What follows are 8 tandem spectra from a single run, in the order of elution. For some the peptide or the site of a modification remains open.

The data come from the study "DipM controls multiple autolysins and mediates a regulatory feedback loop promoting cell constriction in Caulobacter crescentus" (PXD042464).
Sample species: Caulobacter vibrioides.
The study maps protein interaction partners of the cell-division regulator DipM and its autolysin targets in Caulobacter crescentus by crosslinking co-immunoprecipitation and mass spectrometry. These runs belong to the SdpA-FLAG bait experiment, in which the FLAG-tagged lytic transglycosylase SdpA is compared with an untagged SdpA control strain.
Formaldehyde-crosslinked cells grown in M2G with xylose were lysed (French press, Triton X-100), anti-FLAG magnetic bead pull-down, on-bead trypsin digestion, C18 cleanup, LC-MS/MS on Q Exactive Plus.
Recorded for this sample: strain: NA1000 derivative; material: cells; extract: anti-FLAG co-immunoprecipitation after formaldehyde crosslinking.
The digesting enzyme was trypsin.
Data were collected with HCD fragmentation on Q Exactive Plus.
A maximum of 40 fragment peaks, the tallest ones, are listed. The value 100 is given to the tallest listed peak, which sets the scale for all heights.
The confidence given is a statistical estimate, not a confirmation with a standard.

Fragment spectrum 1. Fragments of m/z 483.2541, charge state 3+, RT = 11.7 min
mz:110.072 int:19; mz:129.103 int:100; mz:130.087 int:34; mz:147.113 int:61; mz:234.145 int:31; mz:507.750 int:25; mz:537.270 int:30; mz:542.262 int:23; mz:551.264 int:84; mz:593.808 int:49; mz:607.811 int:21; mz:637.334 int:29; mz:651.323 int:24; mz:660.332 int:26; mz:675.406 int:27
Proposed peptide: RGASEREVESLSK
Reliability: 0.90
Matched peaks:
147.113 y1
234.145 y2
507.750 b9^2
551.264 b10^2
607.811 b11^2
651.323 b12^2
129.103 y1-H2O
130.087 y1-NH3
542.262 b10-H2O^2

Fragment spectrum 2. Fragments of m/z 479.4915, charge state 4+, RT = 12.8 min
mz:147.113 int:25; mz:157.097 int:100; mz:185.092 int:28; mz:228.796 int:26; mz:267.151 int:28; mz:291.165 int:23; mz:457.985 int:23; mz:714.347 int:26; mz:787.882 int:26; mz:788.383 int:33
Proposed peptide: SPGVFFDHDKGKTHASGK
Reliability: 0.90
Matched peaks:
147.113 y1
291.165 y3
714.347 y13^2
787.882 y14^2
185.092 b2
157.097 a2
788.383 y14^2 isotope

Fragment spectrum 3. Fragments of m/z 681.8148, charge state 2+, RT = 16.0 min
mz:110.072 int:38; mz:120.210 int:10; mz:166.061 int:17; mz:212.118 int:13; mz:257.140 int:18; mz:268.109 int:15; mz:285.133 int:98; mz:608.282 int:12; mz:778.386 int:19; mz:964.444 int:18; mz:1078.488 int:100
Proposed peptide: FHNADMTGSNLR
Reliability: 0.90
Matched peaks:
778.386 y7
964.444 y9
1078.488 y10
608.282 y11^2
285.133 b2
257.140 a2
110.072 immonium H

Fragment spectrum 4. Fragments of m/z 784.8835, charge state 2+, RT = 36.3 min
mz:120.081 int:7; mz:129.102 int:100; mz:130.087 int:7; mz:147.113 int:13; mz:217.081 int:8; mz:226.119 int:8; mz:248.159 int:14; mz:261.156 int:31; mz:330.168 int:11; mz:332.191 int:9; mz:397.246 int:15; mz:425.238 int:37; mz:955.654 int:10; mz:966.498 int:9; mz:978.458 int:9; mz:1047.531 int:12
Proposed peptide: KFDMSVSELAEANK
Reliability: 0.90
Matched peaks:
147.113 y1
261.156 y2
332.191 y3
1047.531 y10
129.102 y1-H2O
130.087 y1-NH3
330.168 SEL internal
120.081 immonium F

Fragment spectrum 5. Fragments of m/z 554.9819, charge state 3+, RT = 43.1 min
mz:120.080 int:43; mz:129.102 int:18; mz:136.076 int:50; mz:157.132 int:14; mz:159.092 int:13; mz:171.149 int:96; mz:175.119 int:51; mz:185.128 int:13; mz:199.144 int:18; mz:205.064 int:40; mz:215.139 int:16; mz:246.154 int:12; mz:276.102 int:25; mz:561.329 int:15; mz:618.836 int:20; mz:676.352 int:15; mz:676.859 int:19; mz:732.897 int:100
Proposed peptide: VVLDDVLLHAADARR
Reliability: 0.90
Matched peaks:
175.119 y1
561.329 y10^2
618.836 y11^2
676.352 y12^2
732.897 y13^2
199.144 b2
171.149 a2
676.859 y12^2 isotope

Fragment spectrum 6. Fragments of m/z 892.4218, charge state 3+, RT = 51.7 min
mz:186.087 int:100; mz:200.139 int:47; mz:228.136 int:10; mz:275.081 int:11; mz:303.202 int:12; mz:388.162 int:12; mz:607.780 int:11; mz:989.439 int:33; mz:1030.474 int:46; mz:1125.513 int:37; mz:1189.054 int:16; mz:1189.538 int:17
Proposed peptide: ANIGAGTIFC[Carbamidomethyl]NYDGFEKFETHVGK
Reliability: 0.60
Matched peaks:
303.202 y3
989.439 y16^2
1189.054 y21^2
186.087 b2
200.139 NI-CO internal
228.136 NI internal
275.081 C[Carbamidomethyl]N internal

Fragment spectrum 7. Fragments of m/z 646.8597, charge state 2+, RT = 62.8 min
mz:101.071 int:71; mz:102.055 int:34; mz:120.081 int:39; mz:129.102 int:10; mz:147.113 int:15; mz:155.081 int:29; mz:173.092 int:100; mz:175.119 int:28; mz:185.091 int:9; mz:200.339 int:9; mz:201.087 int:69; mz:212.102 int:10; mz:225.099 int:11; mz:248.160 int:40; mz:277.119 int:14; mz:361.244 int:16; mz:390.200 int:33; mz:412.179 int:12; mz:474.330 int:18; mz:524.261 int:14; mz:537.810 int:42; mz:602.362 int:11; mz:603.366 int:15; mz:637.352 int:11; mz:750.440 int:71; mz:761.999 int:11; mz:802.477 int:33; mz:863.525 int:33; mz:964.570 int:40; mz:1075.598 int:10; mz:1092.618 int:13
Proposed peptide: AEQTLFELLTK
Reliability: 0.99
Matched peaks:
147.113 y1
248.160 y2
361.244 y3
474.330 y4
603.366 y5
750.440 y6
863.525 y7
964.570 y8
1092.618 y9
201.087 b2
129.102 y1-H2O
1075.598 y9-NH3
537.810 y9-H2O^2
412.179 b4-H2O
173.092 a2
277.119 FE internal
390.200 LFE internal
101.071 immonium Q
102.055 immonium E
120.081 immonium F

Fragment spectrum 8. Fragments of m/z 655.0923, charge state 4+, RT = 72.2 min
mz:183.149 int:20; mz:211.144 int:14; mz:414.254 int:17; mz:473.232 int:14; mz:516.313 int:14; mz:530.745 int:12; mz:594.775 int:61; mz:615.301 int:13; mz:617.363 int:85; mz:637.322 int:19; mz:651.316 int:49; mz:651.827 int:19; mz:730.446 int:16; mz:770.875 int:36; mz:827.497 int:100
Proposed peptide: FDIREFHDAGLLSGMTPLTVLER
Reliability: 0.90
Matched peaks:
516.313 y4
617.363 y5
730.446 y6
827.497 y7
414.254 y7^2
473.232 b7^2
530.745 b8^2
594.775 b10^2
651.316 b11^2
770.875 b14-H2O^2
183.149 PL-CO internal
211.144 PL internal